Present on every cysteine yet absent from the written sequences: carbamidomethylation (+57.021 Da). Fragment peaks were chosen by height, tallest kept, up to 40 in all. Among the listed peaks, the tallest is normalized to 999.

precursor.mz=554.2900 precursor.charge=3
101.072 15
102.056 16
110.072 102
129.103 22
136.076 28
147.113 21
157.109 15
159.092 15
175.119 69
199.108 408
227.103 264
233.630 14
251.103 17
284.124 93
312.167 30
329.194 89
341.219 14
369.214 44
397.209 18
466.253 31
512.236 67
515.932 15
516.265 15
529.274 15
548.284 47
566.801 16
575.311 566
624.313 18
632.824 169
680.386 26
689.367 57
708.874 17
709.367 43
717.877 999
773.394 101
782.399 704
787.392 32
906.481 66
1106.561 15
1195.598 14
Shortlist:
* PEGIDSRPETLHPGR - 90%
Molecular formula: C70H113N23O24 | Calculated monoisotopic mass: 1659.8329 Da | Matched intensity: 95% | Bond coverage: 10 of 14 | From protein: Vitronectin (VTN, P04004) | Organism: Homo sapiens | Measured neutral mass: 1659.848 Da | Order not shown by the fragments: S6-R7, P8-E9, T10-L11, P13-G14
Ions assigned: 175.119 -> y1, 329.194 -> y3, 466.253 -> y4, 233.630 -> y4++, 680.386 -> y6, 906.481 -> y8, 575.311 -> y10++, 632.824 -> y11++, 689.367 -> y12++, 717.877 -> y13++, 782.399 -> y14++, 227.103 -> b2, 284.124 -> b3, 397.209 -> b4, 512.236 -> b5, 1195.598 -> b11, 157.109 -> y1-H2O, 312.167 -> y3-NH3, 566.801 -> y10-NH3++, 624.313 -> y11-NH3++, 708.874 -> y13-H2O++, 709.367 -> y13-NH3++, 773.394 -> y14-H2O++, 199.108 -> a2, 369.214 -> a4, 548.284 -> p-H2O+++, 102.056 -> E immonium, 110.072 -> H immonium

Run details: Organism of origin: Homo sapiens. Recorded for this sample: material: blood plasma. The enzyme used for digestion was trypsin. The experiment used HCD for fragmentation.